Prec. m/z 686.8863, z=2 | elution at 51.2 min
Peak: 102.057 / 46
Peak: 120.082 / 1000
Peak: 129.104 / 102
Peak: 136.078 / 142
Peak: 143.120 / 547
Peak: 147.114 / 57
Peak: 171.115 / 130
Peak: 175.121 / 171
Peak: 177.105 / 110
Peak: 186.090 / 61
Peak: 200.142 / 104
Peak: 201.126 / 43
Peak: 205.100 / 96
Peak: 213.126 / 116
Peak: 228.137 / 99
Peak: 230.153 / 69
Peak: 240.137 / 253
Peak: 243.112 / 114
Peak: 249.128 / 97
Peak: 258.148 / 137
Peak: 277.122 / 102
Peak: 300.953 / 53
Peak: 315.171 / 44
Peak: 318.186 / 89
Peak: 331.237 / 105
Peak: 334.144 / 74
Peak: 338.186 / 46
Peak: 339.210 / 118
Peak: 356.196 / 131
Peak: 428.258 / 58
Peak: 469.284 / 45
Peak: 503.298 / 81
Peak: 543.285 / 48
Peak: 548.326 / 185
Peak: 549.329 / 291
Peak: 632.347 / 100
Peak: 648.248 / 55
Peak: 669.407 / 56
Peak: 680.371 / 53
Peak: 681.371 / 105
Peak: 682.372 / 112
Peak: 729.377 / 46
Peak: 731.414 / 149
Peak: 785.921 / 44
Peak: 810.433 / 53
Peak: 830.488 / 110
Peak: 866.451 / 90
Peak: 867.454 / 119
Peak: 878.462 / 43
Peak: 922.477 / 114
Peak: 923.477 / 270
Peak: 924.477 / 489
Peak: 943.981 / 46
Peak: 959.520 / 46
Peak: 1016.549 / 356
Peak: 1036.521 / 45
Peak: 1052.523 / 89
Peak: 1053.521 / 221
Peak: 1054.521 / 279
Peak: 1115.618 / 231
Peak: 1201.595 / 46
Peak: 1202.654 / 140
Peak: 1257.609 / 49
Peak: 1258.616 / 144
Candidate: (+57.02)-LSVGEVVEGTVAR (prob. 85%)
PTMs: carbamidomethylation on the N-terminus; Theoretical neutral mass: 1371.7358 Da; Precursor mass error: +16.2 ppm; Intensity explained: 32%; Bonds covered: 9 of 12; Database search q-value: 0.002; Protein: 30S ribosomal protein S1 (rpsA, A0AB35G0T7); Location: 195-207; Precursor neutral mass: 1371.758 Da; Stretches of unproven order: G9-A12
Identified fragments: 175.121 [y1] | 503.298 [y5] | 632.347 [y6] | 731.414 [y7] | 830.488 [y8] | 959.520 [y9] | 1016.549 [y10] | 1115.618 [y11] | 1202.654 [y12] | 171.115 [b1] | 258.148 [b2] | 543.285 [b5] | 240.137 [b2-H2O] | 339.210 [b3-H2O] | 143.120 [a1] | 230.153 [a2] | 102.057 [Imm-E]

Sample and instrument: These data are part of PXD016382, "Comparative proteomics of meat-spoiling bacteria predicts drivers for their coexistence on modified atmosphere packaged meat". Sample conditions: material: bacterial cells; medium: meat simulation medium; time: exponential growth phase. Proteins were proteolysed with trypsin. Mass spectrometer: Q Exactive HF-X. Fragmentation method: HCD.